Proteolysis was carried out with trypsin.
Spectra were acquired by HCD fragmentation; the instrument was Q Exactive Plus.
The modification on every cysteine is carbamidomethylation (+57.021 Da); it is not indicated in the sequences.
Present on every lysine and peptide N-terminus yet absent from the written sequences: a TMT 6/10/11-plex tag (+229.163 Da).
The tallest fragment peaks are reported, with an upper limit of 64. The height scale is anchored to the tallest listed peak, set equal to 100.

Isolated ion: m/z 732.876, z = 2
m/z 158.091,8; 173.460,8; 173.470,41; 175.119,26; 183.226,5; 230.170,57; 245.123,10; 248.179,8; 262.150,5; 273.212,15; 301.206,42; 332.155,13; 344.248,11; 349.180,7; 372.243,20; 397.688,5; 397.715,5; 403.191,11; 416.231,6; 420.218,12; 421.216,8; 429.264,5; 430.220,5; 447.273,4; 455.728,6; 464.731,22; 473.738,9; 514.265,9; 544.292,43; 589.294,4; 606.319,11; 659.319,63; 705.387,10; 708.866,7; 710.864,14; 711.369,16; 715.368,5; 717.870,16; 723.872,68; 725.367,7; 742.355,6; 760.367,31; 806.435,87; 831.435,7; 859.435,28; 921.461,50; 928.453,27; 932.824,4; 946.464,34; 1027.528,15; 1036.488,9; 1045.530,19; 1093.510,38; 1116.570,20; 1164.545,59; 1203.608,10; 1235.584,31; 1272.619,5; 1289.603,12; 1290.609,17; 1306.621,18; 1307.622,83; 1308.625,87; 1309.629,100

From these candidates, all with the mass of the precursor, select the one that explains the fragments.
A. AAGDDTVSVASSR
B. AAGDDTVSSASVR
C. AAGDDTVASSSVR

Answer: A, AAGDDTVSVASSR. Count of matched b and y ions: 22 for A, 16 for B and 15 for C.

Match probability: 99%
Marked peaks:
ion	m/z
y1	175.119
y2	262.150
y3	349.180
y4	420.218
y6	606.319
y7	705.387
y8	806.435
y9	921.461
y10	1036.488
y11	1093.510
y12	1164.545
b1	301.206
b2	372.243
b3	429.264
b4	544.292
b5	659.319
b6	760.367
b7	859.435
b8	946.464
b9	1045.530
b10	1116.570
b11	1203.608
y1-NH3	158.091
y2-NH3	245.123
y3-NH3	332.155
y4-NH3	403.191
y6-NH3	589.294
b6-H2O	742.355
b8-H2O	928.453
b9-H2O	1027.528
b12-H2O	1272.619
a1	273.212
a2	344.248
a7	831.435
precursor-H2O++	723.872
tag ion	230.170